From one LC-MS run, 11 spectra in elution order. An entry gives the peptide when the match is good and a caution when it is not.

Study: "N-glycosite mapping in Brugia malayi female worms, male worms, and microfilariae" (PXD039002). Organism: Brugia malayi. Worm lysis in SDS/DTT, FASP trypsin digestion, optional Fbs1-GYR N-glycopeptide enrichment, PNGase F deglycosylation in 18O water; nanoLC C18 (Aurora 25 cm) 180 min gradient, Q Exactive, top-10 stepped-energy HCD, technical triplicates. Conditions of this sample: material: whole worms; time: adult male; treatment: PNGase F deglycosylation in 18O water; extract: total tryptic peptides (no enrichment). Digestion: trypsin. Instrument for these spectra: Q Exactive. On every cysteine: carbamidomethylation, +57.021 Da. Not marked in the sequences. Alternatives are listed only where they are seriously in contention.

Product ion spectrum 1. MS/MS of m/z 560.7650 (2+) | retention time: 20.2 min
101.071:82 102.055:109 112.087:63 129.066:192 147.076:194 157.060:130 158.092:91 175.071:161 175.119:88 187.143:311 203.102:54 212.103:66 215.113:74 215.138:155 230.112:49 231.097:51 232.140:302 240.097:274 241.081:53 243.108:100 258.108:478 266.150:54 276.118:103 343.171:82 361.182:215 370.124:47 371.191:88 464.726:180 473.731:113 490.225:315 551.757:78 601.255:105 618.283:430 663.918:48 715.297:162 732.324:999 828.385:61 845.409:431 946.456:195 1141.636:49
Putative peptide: SSTLNQEEGR 99%
Interpreted peaks:
101.071 82 imm. Q
102.055 109 imm. E
112.087 63 imm. R-NH3
129.066 192 unknown
147.076 194 a2
157.060 130 b2-H2O
158.092 91 y1-NH3
175.071 161 b2
175.119 88 y1
187.143 311 int TL-CO
203.102 54 unknown
212.103 66 unknown
215.113 74 y2-NH3
215.138 155 int TL
230.112 49 unknown
231.097 51 unknown
232.140 302 y2
240.097 274 unknown
241.081 53 unknown
243.108 100 int NQ
258.108 478 b3-H2O
266.150 54 unknown
276.118 103 b3
343.171 82 y3-H2O
361.182 215 y3
370.124 47 unknown
371.191 88 b4-H2O
464.726 180 y8-H2O++
473.731 113 y8++
490.225 315 y4
551.757 78 precursor-H2O++
601.255 105 y5-NH3
618.283 430 y5
663.918 48 unknown
715.297 162 y6-NH3
732.324 999 y6
828.385 61 y7-NH3
845.409 431 y7
946.456 195 y8
1141.636 49 unknown

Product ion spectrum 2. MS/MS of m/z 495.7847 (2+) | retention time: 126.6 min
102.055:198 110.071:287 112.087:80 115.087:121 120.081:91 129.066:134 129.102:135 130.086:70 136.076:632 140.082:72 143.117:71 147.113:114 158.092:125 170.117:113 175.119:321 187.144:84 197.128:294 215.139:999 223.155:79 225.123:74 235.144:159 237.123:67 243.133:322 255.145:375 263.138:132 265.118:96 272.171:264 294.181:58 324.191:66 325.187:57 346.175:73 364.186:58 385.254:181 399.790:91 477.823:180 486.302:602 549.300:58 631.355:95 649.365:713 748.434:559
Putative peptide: EIVYTLPR 99%
Interpreted peaks:
102.055 198 a1
110.071 287 unknown
112.087 80 imm. R-NH3
115.087 121 unknown
120.081 91 unknown
129.066 134 unknown
129.102 135 unknown
130.086 70 unknown
136.076 632 imm. Y
140.082 72 unknown
143.117 71 unknown
147.113 114 unknown
158.092 125 y1-NH3
170.117 113 unknown
175.119 321 y1
187.144 84 unknown
197.128 294 unknown
215.139 999 a2
223.155 79 unknown
225.123 74 b2-H2O
235.144 159 y4-NH3++
237.123 67 int YT-CO
243.133 322 b2
255.145 375 y2-NH3
263.138 132 int VY
265.118 96 int YT
272.171 264 y2
294.181 58 unknown
324.191 66 b3-H2O
325.187 57 y5++
346.175 73 int VYT-H2O
364.186 58 int VYT
385.254 181 y3
399.790 91 unknown
477.823 180 unknown
486.302 602 y4
549.300 58 unknown
631.355 95 y5-H2O
649.365 713 y5
748.434 559 y6

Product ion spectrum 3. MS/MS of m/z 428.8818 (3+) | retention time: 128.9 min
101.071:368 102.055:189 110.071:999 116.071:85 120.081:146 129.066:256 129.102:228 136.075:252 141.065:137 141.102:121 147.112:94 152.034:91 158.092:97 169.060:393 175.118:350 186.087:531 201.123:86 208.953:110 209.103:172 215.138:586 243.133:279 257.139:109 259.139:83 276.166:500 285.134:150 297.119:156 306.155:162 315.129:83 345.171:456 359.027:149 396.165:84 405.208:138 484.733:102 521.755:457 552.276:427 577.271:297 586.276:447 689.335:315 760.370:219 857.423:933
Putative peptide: IEGQPAHFETR 99%
Interpreted peaks:
101.071 368 imm. Q
102.055 189 imm. E
110.071 999 imm. H
116.071 85 unknown
120.081 146 imm. F
129.066 256 unknown
129.102 228 unknown
136.075 252 unknown
141.065 137 unknown
141.102 121 unknown
147.112 94 unknown
152.034 91 unknown
158.092 97 y1-NH3
169.060 393 unknown
175.118 350 y1
186.087 531 int GQ
201.123 86 unknown
208.953 110 unknown
209.103 172 int AH
215.138 586 a2
243.133 279 b2
257.139 109 int HF-CO
259.139 83 y2-NH3
276.166 500 y2
285.134 150 int HF
297.119 156 int EGQ-H2O
306.155 162 int PAH
315.129 83 int EGQ
345.171 456 y5++
359.027 149 unknown
396.165 84 unknown
405.208 138 y3
484.733 102 y8-NH3++
521.755 457 y9++
552.276 427 y4
577.271 297 y10-H2O++
586.276 447 y10++
689.335 315 y5
760.370 219 y6
857.423 933 y7

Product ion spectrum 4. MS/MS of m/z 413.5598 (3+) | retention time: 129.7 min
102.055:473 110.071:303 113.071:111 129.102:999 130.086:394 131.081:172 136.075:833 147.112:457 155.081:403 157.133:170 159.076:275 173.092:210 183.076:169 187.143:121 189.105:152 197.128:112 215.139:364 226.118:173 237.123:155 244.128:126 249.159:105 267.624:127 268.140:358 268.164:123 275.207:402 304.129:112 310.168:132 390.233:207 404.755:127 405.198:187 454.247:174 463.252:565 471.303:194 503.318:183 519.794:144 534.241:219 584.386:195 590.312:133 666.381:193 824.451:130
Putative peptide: EAITGTYIDKK 99%
Interpreted peaks:
102.055 473 a1
110.071 303 unknown
113.071 111 unknown
129.102 999 y1-H2O
130.086 394 y1-NH3
131.081 172 int TG-CO
136.075 833 imm. Y
147.112 457 y1
155.081 403 unknown
157.133 170 unknown
159.076 275 int TG
173.092 210 a2
183.076 169 b2-H2O
187.143 121 int IT-CO
189.105 152 unknown
197.128 112 int IT-H2O
215.139 364 int IT
226.118 173 unknown
237.123 155 unknown
244.128 126 int DK
249.159 105 unknown
267.624 127 unknown
268.140 358 unknown
268.164 123 unknown
275.207 402 y2
304.129 112 unknown
310.168 132 unknown
390.233 207 y3
404.755 127 unknown
405.198 187 unknown
454.247 174 y8-H2O++
463.252 565 y8++
471.303 194 unknown
503.318 183 y4
519.794 144 y9++
534.241 219 unknown
584.386 195 unknown
590.312 133 unknown
666.381 193 y5
824.451 130 y7

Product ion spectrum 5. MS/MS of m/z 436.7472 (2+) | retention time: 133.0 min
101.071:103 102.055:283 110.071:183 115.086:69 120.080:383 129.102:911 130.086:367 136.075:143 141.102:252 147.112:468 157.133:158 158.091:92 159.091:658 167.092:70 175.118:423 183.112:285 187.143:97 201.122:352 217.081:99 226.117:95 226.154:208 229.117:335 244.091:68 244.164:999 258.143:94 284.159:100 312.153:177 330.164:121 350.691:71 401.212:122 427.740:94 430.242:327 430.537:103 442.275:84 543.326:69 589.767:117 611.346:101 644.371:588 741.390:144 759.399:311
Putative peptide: LDTIWPK 99%
Interpreted peaks:
101.071 103 unknown
102.055 283 unknown
110.071 183 unknown
115.086 69 unknown
120.080 383 unknown
129.102 911 y1-H2O
130.086 367 y1-NH3
136.075 143 unknown
141.102 252 unknown
147.112 468 y1
157.133 158 unknown
158.091 92 unknown
159.091 658 imm. W
167.092 70 unknown
175.118 423 unknown
183.112 285 unknown
187.143 97 unknown
201.122 352 a2
217.081 99 int DT
226.117 95 unknown
226.154 208 y2-H2O
229.117 335 b2
244.091 68 unknown
244.164 999 y2
258.143 94 unknown
284.159 100 unknown
312.153 177 b3-H2O
330.164 121 b3
350.691 71 unknown
401.212 122 unknown
427.740 94 precursor-H2O++
430.242 327 y3
430.537 103 unknown
442.275 84 unknown
543.326 69 y4
589.767 117 unknown
611.346 101 unknown
644.371 588 y5
741.390 144 y6-H2O
759.399 311 y6

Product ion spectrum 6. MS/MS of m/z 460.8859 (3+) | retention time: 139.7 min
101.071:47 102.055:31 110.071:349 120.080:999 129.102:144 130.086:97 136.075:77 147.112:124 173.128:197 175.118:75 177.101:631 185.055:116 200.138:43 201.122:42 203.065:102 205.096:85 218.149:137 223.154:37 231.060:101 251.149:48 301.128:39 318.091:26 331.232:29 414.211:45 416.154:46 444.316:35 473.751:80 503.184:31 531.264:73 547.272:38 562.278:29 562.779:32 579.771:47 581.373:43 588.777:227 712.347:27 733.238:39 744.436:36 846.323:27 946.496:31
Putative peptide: GFDDSDYHLIAK 99%
Interpreted peaks:
101.071 47 unknown
102.055 31 unknown
110.071 349 imm. H
120.080 999 imm. F
129.102 144 y1-H2O
130.086 97 y1-NH3
136.075 77 imm. Y
147.112 124 y1
173.128 197 unknown
175.118 75 unknown
177.101 631 a2
185.055 116 int DS-H2O
200.138 43 y2-H2O
201.122 42 y2-NH3
203.065 102 int DS
205.096 85 b2
218.149 137 y2
223.154 37 int HL-CO
231.060 101 int DD
251.149 48 int HL
301.128 39 int YH
318.091 26 int DDS
331.232 29 y3
414.211 45 int YHL
416.154 46 int DYH
444.316 35 y4
473.751 80 y8++
503.184 31 int SDYH
531.264 73 y9++
547.272 38 unknown
562.278 29 unknown
562.779 32 unknown
579.771 47 y10-H2O++
581.373 43 y5
588.777 227 y10++
712.347 27 unknown
733.238 39 unknown
744.436 36 y6
846.323 27 unknown
946.496 31 y8

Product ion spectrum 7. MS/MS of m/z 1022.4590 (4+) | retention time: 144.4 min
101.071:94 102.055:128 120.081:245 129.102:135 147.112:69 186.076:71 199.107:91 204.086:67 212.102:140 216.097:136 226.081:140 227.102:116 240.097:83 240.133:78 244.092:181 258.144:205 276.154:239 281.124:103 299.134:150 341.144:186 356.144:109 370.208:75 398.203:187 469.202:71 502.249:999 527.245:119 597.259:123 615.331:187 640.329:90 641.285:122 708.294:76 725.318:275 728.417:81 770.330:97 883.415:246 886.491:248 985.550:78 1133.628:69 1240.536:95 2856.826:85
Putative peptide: NEPSNVELPNEQQQPMECGNEAEENSFVSALLPEEK 90%
Interpreted peaks:
101.071 94 imm. Q
102.055 128 imm. E
120.081 245 imm. F
129.102 135 y1-H2O
147.112 69 y1
186.076 71 unknown
199.107 91 int EP-CO
204.086 67 unknown
212.102 140 int PN
216.097 136 a2
226.081 140 b2-H2O
227.102 116 int EP
240.097 83 unknown
240.133 78 unknown
244.092 181 b2
258.144 205 y2-H2O
276.154 239 y2
281.124 103 int PSN-H2O
299.134 150 int PSN
341.144 186 b3
356.144 109 int PEE
370.208 75 unknown
398.203 187 int PSNV
469.202 71 int PNEQ
502.249 999 y4
527.245 119 int PSNVE
597.259 123 int PNEQQ
615.331 187 y5
640.329 90 int PSNVEL
641.285 122 b6
708.294 76 unknown
725.318 275 int PNEQQQ
728.417 81 y6
770.330 97 b7
883.415 246 b8
886.491 248 y8
985.550 78 y9
1133.628 69 unknown
1240.536 95 y22++
2856.826 85 unknown

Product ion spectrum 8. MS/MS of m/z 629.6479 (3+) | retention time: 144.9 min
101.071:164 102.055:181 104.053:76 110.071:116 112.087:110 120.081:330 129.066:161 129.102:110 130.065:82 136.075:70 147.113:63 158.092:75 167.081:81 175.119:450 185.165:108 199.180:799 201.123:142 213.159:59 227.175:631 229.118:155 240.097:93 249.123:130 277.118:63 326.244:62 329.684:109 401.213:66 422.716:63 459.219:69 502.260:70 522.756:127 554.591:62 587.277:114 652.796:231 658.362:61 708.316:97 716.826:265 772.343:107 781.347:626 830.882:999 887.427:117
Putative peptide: LLVEQMEAEADRTPER 99%
Interpreted peaks:
101.071 164 imm. Q
102.055 181 imm. E
104.053 76 imm. M
110.071 116 unknown
112.087 110 imm. R-NH3
120.081 330 unknown
129.066 161 unknown
129.102 110 unknown
130.065 82 unknown
136.075 70 unknown
147.113 63 unknown
158.092 75 y1-NH3
167.081 81 unknown
175.119 450 y1
185.165 108 int LV-CO
199.180 799 a2
201.123 142 int VE-CO
213.159 59 int LV
227.175 631 b2
229.118 155 int VE
240.097 93 unknown
249.123 130 unknown
277.118 63 unknown
326.244 62 b3
329.684 109 y5++
401.213 66 y3
422.716 63 y7++
459.219 69 unknown
502.260 70 y4
522.756 127 y9++
554.591 62 unknown
587.277 114 y10++
652.796 231 y11++
658.362 61 y5
708.316 97 y12-NH3++
716.826 265 y12++
772.343 107 y13-H2O++
781.347 626 y13++
830.882 999 y14++
887.427 117 y15++

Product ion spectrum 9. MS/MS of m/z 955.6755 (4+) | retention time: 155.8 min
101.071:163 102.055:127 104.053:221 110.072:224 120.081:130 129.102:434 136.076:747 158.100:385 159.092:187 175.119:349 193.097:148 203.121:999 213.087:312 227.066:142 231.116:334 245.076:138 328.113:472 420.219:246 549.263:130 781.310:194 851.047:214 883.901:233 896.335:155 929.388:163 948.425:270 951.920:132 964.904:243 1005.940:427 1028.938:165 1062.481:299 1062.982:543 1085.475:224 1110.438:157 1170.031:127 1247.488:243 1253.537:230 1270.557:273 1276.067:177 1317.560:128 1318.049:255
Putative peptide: VKLWDEDDGPDPDDVLDEGETDRNGNFNLEGSTR 60%
Interpreted peaks:
101.071 163 unknown
102.055 127 imm. E
104.053 221 unknown
110.072 224 unknown
120.081 130 imm. F
129.102 434 unknown
136.076 747 unknown
158.100 385 unknown
159.092 187 imm. W
175.119 349 y1
193.097 148 unknown
203.121 999 unknown
213.087 312 unknown
227.066 142 unknown
231.116 334 unknown
245.076 138 unknown
328.113 472 int DPD
420.219 246 y4
549.263 130 y5
781.310 194 unknown
851.047 214 unknown
883.901 233 y16++
896.335 155 unknown
929.388 163 unknown
948.425 270 y17++
951.920 132 unknown
964.904 243 unknown
1005.940 427 y18++
1028.938 165 unknown
1062.481 299 y19++
1062.982 543 y19++ isotope
1085.475 224 unknown
1110.438 157 unknown
1170.031 127 unknown
1247.488 243 unknown
1253.537 230 b11-NH3
1270.557 273 b11
1276.067 177 unknown
1317.560 128 unknown
1318.049 255 unknown
Further peaks fit a co-eluting peptide: MVEDGYLQAGYQYVHVDDCWMER/3 at m/z 955.41, with b2 231.116, y5 781.310, y6 896.335, y8 1110.438, y9 1247.488

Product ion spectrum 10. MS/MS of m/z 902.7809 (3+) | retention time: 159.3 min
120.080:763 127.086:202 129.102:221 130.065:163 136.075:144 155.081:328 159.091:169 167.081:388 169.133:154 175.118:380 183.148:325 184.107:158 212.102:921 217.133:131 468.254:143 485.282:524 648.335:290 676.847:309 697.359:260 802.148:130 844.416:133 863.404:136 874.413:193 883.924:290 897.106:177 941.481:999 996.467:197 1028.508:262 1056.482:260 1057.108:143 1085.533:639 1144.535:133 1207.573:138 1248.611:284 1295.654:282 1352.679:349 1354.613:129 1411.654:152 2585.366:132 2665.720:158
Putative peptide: PNPPAKEDTWAFGPIGSPFPDNPVR 90%
Interpreted peaks:
120.080 763 imm. F
127.086 202 int GP-CO
129.102 221 unknown
130.065 163 unknown
136.075 144 unknown
155.081 328 int GP
159.091 169 imm. W
167.081 388 unknown
169.133 154 unknown
175.118 380 y1
183.148 325 unknown
184.107 158 a2
212.102 921 b2
217.133 131 unknown
468.254 143 y4-NH3
485.282 524 y4
648.335 290 y12++
676.847 309 y13++
697.359 260 y6
802.148 130 unknown
844.416 133 y7
863.404 136 unknown
874.413 193 b17-H2O++
883.924 290 unknown
897.106 177 precursor-NH3+++
941.481 999 y8
996.467 197 b19-H2O++
1028.508 262 y9
1056.482 260 unknown
1057.108 143 unknown
1085.533 639 y10
1144.535 133 unknown
1207.573 138 b11
1248.611 284 unknown
1295.654 282 y12
1352.679 349 y13
1354.613 129 unknown
1411.654 152 b13
2585.366 132 unknown
2665.720 158 unknown

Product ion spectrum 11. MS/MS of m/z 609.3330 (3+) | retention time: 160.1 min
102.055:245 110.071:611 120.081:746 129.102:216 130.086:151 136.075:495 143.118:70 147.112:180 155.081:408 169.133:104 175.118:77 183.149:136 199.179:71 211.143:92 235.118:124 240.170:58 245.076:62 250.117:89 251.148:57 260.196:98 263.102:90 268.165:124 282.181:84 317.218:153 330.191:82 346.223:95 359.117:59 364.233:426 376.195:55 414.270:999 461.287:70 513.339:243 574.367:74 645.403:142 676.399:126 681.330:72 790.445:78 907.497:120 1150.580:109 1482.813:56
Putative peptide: LIHPIAFDENYVPGLK 99%
Interpreted peaks:
102.055 245 imm. E
110.071 611 imm. H
120.081 746 imm. F
129.102 216 y1-H2O
130.086 151 y1-NH3
136.075 495 imm. Y
143.118 70 unknown
147.112 180 y1
155.081 408 int PG
169.133 104 unknown
175.118 77 unknown
183.149 136 int PI-CO
199.179 71 a2
211.143 92 int PI
235.118 124 int HP
240.170 58 unknown
245.076 62 int DE
250.117 89 unknown
251.148 57 int IH
260.196 98 y2
263.102 90 int FD
268.165 124 int PGL
282.181 84 int PIA
317.218 153 y3
330.191 82 y6-NH3++
346.223 95 b3-H2O
359.117 59 int DEN
364.233 426 b3
376.195 55 unknown
414.270 999 y4
461.287 70 b4
513.339 243 y5
574.367 74 b5
645.403 142 b6
676.399 126 y6
681.330 72 unknown
790.445 78 y7
907.497 120 b8
1150.580 109 b10
1482.813 56 unknown